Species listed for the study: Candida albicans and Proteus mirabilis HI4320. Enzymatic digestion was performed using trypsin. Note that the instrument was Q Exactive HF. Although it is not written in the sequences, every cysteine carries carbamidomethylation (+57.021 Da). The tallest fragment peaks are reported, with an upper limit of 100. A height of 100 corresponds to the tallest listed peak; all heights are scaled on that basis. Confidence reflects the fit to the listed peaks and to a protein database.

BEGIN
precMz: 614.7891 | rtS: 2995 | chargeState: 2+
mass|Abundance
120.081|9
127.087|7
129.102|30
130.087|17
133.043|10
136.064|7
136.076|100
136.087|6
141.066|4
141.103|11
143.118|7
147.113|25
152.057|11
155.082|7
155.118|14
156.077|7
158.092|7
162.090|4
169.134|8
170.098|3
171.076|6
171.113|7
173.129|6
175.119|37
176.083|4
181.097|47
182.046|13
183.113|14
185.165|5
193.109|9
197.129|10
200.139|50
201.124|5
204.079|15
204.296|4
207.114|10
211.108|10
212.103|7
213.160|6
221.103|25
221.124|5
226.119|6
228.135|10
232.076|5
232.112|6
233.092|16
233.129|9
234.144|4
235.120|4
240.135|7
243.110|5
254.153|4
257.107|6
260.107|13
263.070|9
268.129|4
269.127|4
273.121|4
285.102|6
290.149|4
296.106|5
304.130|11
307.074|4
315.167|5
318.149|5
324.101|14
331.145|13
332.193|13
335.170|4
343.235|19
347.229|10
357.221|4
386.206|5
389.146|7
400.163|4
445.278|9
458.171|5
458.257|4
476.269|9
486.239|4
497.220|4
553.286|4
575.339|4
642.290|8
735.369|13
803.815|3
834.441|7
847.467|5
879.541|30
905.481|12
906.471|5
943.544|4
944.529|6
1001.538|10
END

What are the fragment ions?
147.113 -> y1 +K; 347.229 -> y3 +SI; 476.269 -> y4 +E; 575.339 -> y5 +V; 735.369 -> y6 +C; 834.441 -> y7 +V; 905.481 -> y8 +A; 324.101 -> b2 +YC; 129.102 -> y1-18; 130.087 -> y1-17; 458.257 -> y4-18; 296.106 -> a2; 331.145 -> CAV internal; 389.146 -> CVE internal; 133.043 -> imm(C(cam)); 136.076 -> imm(Y)

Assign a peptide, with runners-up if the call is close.
  YCAVCVESIK (confident, 99%)

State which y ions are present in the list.
y1, y3, y4, y5, y6, y7 and y8.

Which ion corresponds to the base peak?
Ion: imm(Y). m/z: 136.076. Corresponds to the immonium ion of tyrosine.